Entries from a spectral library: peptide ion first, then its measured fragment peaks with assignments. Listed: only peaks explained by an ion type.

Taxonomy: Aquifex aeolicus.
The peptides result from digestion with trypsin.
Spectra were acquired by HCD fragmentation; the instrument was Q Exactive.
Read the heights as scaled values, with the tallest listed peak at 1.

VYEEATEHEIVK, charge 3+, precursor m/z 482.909
[235.144,1.000] "a2"
[246.181,0.250] "y2"
[263.139,0.164] "b2"
[428.234,0.161] "y7++"
[519.265,0.161] "y9-H2O++"
[583.791,0.601] "y10-H2O++"
[625.367,0.333] "y5"
[754.407,0.211] "y6"
[855.456,0.362] "y7"
[926.490,0.343] "y8"
[1055.537,0.211] "y9"
Probability correct: 0.99